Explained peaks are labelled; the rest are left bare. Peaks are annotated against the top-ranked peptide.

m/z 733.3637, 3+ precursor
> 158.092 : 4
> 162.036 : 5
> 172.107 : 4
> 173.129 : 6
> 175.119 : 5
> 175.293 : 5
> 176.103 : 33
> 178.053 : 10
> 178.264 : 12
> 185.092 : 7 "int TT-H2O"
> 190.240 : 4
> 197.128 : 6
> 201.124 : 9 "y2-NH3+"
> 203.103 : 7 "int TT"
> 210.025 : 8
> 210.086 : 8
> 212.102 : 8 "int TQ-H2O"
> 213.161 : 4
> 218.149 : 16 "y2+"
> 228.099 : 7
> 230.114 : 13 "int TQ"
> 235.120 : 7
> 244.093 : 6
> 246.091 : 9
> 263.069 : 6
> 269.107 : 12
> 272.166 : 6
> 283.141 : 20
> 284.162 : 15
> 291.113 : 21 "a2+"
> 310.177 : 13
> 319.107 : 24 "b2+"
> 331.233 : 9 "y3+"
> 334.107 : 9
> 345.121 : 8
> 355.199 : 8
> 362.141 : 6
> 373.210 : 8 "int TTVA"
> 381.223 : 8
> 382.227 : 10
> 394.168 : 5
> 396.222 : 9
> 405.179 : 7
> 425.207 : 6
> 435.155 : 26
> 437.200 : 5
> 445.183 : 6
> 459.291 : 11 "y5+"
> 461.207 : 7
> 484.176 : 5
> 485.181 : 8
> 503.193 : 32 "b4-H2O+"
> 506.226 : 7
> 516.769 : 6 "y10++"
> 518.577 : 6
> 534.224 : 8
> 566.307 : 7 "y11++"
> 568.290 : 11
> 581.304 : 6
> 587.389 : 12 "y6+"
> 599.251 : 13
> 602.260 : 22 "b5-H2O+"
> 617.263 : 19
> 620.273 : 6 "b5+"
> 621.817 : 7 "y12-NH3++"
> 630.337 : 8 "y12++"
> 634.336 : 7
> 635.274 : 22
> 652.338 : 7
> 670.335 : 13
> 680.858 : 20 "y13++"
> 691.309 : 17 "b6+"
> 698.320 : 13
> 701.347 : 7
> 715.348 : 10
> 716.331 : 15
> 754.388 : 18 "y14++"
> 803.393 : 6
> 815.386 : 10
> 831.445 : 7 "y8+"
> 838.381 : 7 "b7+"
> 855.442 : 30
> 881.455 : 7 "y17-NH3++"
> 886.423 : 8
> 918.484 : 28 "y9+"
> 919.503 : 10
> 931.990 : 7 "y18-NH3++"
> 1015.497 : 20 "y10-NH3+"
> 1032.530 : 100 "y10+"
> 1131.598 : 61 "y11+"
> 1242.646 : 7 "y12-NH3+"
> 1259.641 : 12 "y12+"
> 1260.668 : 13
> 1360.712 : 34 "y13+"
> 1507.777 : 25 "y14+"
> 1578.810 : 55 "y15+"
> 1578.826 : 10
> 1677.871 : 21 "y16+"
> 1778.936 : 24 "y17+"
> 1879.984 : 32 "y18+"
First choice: [Carbamidomethyl]-TC[Carbamidomethyl]TTVAFTQVNSEDKGALAK - more likely than not
Measured neutral mass: 2197.069 Da

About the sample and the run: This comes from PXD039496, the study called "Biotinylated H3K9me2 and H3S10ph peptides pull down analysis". The biological source of the sample is Mus musculus. Recorded for this sample: strain: EGFP-SSC cell line; material: spermatogonial stem cell lysate; treatment: H3S10ph peptide bait; time: 48 h differentiation co-culture; extract: biotin-streptavidin peptide pull-down, on-bead digest. enzyme=trypsin. Spectra from Orbitrap Fusion Lumos. Fragment peaks have been charge-reduced to 1+ wherever their charge could be determined.